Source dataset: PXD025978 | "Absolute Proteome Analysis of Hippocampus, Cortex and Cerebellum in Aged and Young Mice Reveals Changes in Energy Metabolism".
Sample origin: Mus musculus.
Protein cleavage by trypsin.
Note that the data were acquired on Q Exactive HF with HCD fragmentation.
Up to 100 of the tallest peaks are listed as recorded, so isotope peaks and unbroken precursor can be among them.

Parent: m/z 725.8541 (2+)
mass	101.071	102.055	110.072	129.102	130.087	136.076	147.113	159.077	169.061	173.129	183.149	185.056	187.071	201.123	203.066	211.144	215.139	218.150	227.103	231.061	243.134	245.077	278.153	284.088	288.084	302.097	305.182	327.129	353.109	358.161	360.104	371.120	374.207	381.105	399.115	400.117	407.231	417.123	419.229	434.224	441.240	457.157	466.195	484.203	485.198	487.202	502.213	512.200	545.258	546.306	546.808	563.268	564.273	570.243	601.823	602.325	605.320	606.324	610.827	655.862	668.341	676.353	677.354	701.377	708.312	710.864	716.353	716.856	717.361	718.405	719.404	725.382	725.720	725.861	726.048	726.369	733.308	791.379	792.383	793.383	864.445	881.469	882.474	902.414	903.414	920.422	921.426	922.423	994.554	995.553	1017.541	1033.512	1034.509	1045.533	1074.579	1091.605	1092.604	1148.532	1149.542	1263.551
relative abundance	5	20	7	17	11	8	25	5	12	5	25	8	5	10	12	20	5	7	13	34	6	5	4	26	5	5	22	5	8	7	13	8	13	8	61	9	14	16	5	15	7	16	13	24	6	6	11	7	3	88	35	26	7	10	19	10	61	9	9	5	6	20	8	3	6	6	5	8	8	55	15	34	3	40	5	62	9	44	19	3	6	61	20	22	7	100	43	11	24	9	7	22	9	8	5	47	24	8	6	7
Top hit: DDEPLYIGNRMK
Est. probability: 99%
PTMs: none
Formula: C62H99N17O21S
Calculated mass: 1449.6922 Da
Bonds covered: 9 of 11
Protein match: Neurofascin (Nfasc, Q810U3)
Protein positions: 560-571
Observed mass: 1449.694 Da
Residues the ladder does not order: G8-R10
Fragment matches: 147.113 y1; 278.153 y2; 605.320 y5; 718.405 y6; 881.469 y7; 441.240 y7++; 994.554 y8; 1091.605 y9; 546.306 y9++; 610.827 y10++; 668.341 y11++; 231.061 b2; 360.104 b3; 457.157 b4; 570.243 b5; 733.308 b6; 129.102 y1-H2O; 130.087 y1-NH3; 701.377 y6-NH3; 864.445 y7-NH3; 1074.579 y9-NH3; 601.823 y10-H2O++; 203.066 a2; 716.856 precursor-H2O++; 183.149 internal-PL-CO; 211.144 internal-PL; 227.103 internal-EP; 245.077 internal-DE; 374.207 internal-PLY; 102.055 Imm-E; 136.076 Imm-Y; 546.808 y9++ iso1; 602.325 y10-H2O++ iso1; 606.324 y5 iso1; 717.361 precursor-H2O++ iso1; 719.404 y6 iso1; 882.474 y7 iso1; 995.553 y8 iso1; 1092.604 y9 iso1
Probable second peptide in the scan: EGDDIEDIEESAK [z=2] - 187.071 b2; 218.150 y2; 302.097 b3; 305.182 y3; 417.123 b4; 434.224 y4; 563.268 y5; 676.353 y6; 791.379 y7; 920.422 y8; 1033.512 y9; 1148.532 y10